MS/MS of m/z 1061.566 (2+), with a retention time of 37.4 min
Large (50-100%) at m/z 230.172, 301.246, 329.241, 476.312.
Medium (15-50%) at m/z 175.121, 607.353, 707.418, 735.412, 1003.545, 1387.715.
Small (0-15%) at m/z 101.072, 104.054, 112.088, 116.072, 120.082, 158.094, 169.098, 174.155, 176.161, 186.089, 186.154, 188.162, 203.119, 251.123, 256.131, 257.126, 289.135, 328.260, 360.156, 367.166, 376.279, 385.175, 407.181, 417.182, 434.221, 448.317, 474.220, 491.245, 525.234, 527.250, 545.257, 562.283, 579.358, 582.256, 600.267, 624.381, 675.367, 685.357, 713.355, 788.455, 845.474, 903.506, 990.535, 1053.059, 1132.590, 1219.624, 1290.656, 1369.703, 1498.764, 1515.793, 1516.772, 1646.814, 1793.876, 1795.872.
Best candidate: [+229.1629]-VFMQPASEGTGIIAGGAMR
Estimated confidence: 99%
Alternative assignments: none
Modified residues: a TMT 6/10/11-plex tag on the N-terminus
Chemical formula: C89[13C]4H153N24[15N]O27S2
Intensity explained: 87%
Bonds covered: 15 of 18
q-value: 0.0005
Precursor neutral mass: 2121.117 Da
Peaks accounted for: 175.121 [y1], 434.221 [y4], 491.245 [y5], 562.283 [y6], 675.367 [y7], 788.455 [y8], 845.474 [y9], 1003.545 [y11], 1132.590 [y12], 1219.624 [y13], 1290.656 [y14], 1387.715 [y15], 1646.814 [y17], 1793.876 [y18], 329.241 [b1], 476.312 [b2], 607.353 [b3], 735.412 [b4], 903.506 [b6], 990.535 [b7], 158.094 [y1-NH3], 289.135 [y2-NH3], 474.220 [y5-NH3], 545.257 [y6-NH3], 1369.703 [y15-H2O], 685.357 [y15-H2O^2+], 301.246 [a1], 448.317 [a2], 579.358 [a3], 707.418 [a4], 1053.059 [parent-NH3^2+], 169.098 [internal PA], 186.089 [internal AGG], 256.131 [internal PAS], 257.126 [internal AGGA], 385.175 [internal PASE], 407.181 [internal FMQ], 101.072 [imm Q], 104.054 [imm M], 112.088 [imm R-NH3], 120.082 [imm F], 230.172 [cleaved tag]

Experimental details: TMT-labelled peptides; LC-MS/MS with Top10 HCD, isolation window 2, stepped collision energy 45, 60 min gradient. The protease here was trypsin. Fragmentation: HCD.